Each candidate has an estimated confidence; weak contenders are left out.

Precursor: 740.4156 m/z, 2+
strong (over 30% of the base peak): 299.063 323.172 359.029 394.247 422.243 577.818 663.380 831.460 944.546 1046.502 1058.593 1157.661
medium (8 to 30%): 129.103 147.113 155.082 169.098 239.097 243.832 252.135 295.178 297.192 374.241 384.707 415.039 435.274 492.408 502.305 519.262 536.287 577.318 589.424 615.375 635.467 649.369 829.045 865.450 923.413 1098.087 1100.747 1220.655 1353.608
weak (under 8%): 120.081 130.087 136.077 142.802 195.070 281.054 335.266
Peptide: PGPAVNLSEIQNIK
Posterior probability: 99%
Next best: none
PTMs: none | Molecular formula: C65H110N18O21 | Error: +5.0 ppm | Matched intensity: 60% | Taxon: Homo sapiens | Measured neutral mass: 1478.817 Da | Residues whose order the peaks leave open: P1-G2, S8-E9, N12-I13
Peaks accounted for: 1058.59 [y9]; 422.24 [b5]; 323.17 [b4]; 663.38 [y12++]; 944.55 [y8]; 831.46 [y7]; 394.25 [a5]; 1157.66 [y10]; 147.11 [y1]; 502.31 [y4]; 295.18 [a4]; 519.26 [b6-NH3]; 169.10 [int. PA]; 865.45 [b9]; 155.08 [b2]; 374.24 [y3]; 649.37 [b7]; 536.29 [b6]; 129.10 [y1-H2O]; 252.14 [b3]; 130.09 [y1-NH3]

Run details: The sample comes from Homo sapiens. These are HCD spectra.